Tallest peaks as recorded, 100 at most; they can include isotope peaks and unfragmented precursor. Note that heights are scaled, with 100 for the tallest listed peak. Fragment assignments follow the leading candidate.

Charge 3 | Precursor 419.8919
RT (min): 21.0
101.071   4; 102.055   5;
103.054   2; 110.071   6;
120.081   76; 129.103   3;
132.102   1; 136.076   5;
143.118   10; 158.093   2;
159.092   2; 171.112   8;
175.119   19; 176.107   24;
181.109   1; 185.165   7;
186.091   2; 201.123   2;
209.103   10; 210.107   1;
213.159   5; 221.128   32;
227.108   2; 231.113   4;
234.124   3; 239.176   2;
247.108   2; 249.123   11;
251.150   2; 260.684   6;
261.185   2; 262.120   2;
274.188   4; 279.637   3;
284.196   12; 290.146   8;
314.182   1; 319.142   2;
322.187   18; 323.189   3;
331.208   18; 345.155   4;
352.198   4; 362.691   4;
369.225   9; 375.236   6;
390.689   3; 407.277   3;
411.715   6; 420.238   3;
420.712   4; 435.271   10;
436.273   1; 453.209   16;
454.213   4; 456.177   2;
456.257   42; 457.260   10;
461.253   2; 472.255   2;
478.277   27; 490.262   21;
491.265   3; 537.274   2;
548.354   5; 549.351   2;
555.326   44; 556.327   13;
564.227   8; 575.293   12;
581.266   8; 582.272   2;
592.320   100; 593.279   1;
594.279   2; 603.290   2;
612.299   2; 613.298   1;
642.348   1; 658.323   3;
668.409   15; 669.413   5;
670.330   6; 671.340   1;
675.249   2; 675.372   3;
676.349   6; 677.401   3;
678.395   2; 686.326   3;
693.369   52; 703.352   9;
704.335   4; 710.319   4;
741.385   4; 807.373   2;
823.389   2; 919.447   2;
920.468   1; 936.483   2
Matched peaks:
y1	175.119
b3	322.187
y3	453.209
b4	435.271
y2	290.146
y4	581.266
immonium H	110.071
immonium E	102.055
immonium Y	136.076
b5	548.354
immonium Q	101.071
y3 isotope	454.213
y5	710.319
a4	407.277
b6	677.401
b3 isotope	323.189
y7-NH3	919.447
y1-NH3	158.093
y7	936.483
y8(2+)	537.274
y6	823.389
y4 isotope	582.272
y3(2+)	227.108
b4 isotope	436.273
Peptide call: IAHLLEQYDR
Probability: 90%
Competing matches: none in contention
Modified residues: none
Elemental formula: C56H88N16O17
Error: +2.0 ppm
Bonds covered: 8 of 9
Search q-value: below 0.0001
Source protein: Uncharacterized protein (Amuc_0919, B2UQL6)
Residues the ladder does not order: I1-A2
Likely interfering peptide: GLIVSPPR/2 at m/z 419.76, with b2 171.112, b3 284.196, y3 369.225, y4 456.257, y5 555.326, y6 668.409

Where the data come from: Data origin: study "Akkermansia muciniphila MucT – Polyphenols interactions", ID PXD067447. Organism: Akkermansia muciniphila ATCC BAA-835. Experimental condition: strain: MucT (ATCC BAA-835); material: cells; medium: basal medium; treatment: vehicle control; time: 12 h. enzyme=trypsin. The fragmentation method was HCD, and the measurements were made on Orbitrap Exploris 480.